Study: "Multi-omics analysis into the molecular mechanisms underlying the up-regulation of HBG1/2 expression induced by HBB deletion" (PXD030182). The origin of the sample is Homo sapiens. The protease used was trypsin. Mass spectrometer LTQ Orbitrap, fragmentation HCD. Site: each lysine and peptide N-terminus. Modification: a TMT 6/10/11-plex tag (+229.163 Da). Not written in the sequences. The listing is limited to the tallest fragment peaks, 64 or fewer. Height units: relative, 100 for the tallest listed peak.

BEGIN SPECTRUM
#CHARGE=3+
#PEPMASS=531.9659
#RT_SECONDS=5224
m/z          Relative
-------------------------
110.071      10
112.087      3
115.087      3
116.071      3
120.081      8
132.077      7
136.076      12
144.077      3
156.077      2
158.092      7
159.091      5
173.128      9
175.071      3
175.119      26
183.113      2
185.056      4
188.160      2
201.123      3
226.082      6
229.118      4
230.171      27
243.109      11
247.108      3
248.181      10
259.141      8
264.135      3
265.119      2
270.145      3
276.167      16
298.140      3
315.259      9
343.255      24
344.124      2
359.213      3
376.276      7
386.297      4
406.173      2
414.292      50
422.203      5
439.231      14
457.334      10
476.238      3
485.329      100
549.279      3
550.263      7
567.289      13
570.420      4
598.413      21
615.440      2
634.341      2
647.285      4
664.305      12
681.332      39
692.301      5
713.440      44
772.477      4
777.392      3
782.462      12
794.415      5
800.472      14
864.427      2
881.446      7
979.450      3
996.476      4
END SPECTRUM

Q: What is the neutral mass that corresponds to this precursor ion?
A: Take the m/z, subtract 1.00728, multiply what remains by 3, and you get 1592.876 Da.

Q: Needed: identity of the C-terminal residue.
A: Arginine (R).

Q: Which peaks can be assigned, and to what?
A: 175.119 -> y1, 276.167 -> y2, 439.231 -> y3, 567.289 -> y4, 681.332 -> y5, 794.415 -> y6, 881.446 -> y7, 996.476 -> y8, 343.255 -> b1, 414.292 -> b2, 485.329 -> b3, 598.413 -> b4, 713.440 -> b5, 800.472 -> b6, 158.092 -> y1-NH3, 259.141 -> y2-NH3, 422.203 -> y3-NH3, 549.279 -> y4-H2O, 550.263 -> y4-NH3, 664.305 -> y5-NH3, 777.392 -> y6-NH3, 864.427 -> y7-NH3, 979.450 -> y8-NH3, 782.462 -> b6-H2O, 315.259 -> a1, 386.297 -> a2, 457.334 -> a3, 570.420 -> a4, 772.477 -> a6, 173.128 -> int SL-CO, 183.113 -> int SL-H2O, 201.123 -> int SL, 229.118 -> int ID, 243.109 -> int NQ, 247.108 -> int YT-H2O, 265.119 -> int YT, 406.173 -> int NQY, 112.087 -> immonium R-NH3, 136.076 -> immonium Y, 230.171 -> whole tag

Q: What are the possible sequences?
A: IAAIDSLNQYTR
How sure: 99%
Other contenders: none in contention

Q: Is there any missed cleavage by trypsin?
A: Missed sites: 0.